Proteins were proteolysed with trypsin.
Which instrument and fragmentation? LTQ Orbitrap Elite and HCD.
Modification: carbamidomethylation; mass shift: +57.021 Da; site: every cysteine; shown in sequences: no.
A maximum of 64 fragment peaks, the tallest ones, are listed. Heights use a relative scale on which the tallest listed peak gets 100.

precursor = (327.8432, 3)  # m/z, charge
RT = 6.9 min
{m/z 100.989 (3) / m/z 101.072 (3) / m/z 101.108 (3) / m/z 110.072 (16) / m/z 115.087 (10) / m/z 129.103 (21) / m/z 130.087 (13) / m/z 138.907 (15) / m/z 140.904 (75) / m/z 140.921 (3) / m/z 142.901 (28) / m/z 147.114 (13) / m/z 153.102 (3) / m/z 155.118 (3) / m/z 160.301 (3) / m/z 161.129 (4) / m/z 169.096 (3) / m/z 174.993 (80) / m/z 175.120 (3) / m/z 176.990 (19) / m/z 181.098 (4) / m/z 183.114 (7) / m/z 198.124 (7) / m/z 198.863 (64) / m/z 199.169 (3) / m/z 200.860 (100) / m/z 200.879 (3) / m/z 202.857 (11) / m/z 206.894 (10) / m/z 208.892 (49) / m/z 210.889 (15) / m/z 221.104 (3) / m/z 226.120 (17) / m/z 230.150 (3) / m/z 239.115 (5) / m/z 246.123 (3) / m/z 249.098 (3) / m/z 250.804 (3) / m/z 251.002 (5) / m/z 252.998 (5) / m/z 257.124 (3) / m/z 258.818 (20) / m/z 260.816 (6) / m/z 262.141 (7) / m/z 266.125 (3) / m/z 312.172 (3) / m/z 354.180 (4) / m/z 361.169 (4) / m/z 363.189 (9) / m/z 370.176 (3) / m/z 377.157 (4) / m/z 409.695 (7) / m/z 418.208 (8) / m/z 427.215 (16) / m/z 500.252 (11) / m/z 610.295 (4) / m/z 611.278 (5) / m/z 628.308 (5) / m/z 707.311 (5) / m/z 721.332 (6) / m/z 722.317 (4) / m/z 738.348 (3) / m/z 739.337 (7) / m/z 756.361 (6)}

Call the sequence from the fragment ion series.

A precursor at m/z 327.8432 with charge 3+ means a neutral mass of 980.508 Da.

y ions, from the C-terminus, starting at water plus a proton (19.018):
y1 147.114: +128.096 = K
y2 262.141: +115.027 = D
y3 363.189: +101.048 = T
y4 500.252: +137.063 = H
y5 628.308: +128.056 = Q
y6 756.361: +128.053 = Q
Last y ion to MH+: 225.15 = a gap (could be K + P, in either order)

Putting the steps together: [225.15 Da]QQHTDK. This is not a full sequence.

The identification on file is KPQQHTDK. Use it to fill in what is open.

The gap of 225.15 is KP, calculated 225.148.
The peptide's calculated mass is 980.504 Da.

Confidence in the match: firm, 99%
Explained peaks:
147.114  y(1)
262.141  y(2)
363.189  y(3)
500.252  y(4)
628.308  y(5)
756.361  y(6)
427.215  y(7)(2+)
418.208  b(7)(2+)
129.103  y(1)-18
130.087  y(1)-17
610.295  y(5)-18
611.278  y(5)-17
738.348  y(6)-18
739.337  y(6)-17
370.176  y(6)-17(2+)
169.096  b(3)-17(2+)
409.695  b(7)-17(2+)
101.108  a(1)
101.072  Q immonium
110.072  H immonium